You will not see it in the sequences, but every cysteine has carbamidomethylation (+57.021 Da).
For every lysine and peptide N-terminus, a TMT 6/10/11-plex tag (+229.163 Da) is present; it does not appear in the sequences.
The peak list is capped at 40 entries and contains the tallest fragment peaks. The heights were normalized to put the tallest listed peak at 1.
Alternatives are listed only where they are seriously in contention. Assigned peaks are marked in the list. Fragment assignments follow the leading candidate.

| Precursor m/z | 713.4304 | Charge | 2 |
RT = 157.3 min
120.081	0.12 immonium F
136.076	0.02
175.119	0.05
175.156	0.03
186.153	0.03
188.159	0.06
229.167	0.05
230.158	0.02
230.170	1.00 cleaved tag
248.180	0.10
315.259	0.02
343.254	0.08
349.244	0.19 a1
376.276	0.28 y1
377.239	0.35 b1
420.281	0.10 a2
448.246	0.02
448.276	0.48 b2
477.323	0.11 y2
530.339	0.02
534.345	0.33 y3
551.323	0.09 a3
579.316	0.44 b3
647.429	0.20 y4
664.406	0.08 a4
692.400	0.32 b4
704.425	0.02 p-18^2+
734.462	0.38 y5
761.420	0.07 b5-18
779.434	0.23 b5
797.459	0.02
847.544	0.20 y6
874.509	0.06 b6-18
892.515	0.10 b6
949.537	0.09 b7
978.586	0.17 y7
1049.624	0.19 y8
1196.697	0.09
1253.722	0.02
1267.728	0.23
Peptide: FAMLSLGTK
Confidence in the match: 99%
Mods: only the fixed ones
Matched intensity: 87%
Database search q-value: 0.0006
Peptide ends: one end was not made by the enzyme
Order not fixed by the main ion series: none

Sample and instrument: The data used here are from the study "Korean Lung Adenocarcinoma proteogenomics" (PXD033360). Sampled organism(s): Homo sapiens. Sample conditions: material: lung tissue; clinical group: never-smoker lung adenocarcinoma without EGFR or ALK alteration; extract: tryptic peptides, high-pH reversed-phase fraction, global proteome; fraction: 10. Proteins were digested with trypsin. The instrument was Q Exactive, and the fragmentation method was HCD.